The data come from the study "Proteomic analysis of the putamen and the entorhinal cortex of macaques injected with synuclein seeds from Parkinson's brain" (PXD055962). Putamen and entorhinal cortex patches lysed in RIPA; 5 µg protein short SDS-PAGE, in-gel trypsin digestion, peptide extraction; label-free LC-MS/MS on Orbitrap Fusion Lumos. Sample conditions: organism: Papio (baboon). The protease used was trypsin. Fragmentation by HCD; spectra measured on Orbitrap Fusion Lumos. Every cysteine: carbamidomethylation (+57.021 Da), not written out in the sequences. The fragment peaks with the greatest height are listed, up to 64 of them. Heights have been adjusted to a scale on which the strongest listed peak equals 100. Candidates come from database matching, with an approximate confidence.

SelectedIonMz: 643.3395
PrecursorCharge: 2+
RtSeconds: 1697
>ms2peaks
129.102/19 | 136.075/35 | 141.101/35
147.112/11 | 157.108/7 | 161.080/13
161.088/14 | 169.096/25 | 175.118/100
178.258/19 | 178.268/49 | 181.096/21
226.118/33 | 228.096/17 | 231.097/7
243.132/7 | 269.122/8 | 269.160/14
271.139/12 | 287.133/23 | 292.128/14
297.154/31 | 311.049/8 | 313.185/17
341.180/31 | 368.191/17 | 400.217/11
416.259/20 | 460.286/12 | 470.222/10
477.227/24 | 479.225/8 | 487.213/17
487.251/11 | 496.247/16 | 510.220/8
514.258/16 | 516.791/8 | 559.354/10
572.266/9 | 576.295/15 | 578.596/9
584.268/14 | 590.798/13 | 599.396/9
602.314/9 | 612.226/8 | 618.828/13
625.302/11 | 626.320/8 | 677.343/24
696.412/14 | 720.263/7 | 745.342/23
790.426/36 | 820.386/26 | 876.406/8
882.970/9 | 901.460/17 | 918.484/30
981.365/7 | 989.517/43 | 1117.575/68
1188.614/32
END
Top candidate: PAGAAQLTVNSEK - confident, 99%
Chemical formula: C54H92N16O20; Calculated monoisotopic mass: 1284.6674 Da; Precursor error: -2.3 ppm; Intensity explained: 43%; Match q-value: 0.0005; From protein: AP-3 complex subunit beta (AP3B2, A0A2I3LMT2); Position in protein: 1096-1108; Precursor neutral mass: 1284.664 Da; Residues the ladder does not order: N10-E12
Fragment assignments: y1-H2O at 129.10, a2 at 141.10, y1 at 147.11, b2 at 169.10, b3 at 226.12, a4 at 269.16, internal AAQ at 271.14, b4 at 297.15, internal AQL at 313.19, b5 at 368.19, y4 at 477.23, b6-NH3 at 479.23, b6 at 496.25, y5 at 576.30, y6 at 677.34, y7 at 790.43, y8-NH3 at 901.46, y8 at 918.48, y9 at 989.52, y11 at 1117.58, y12 at 1188.61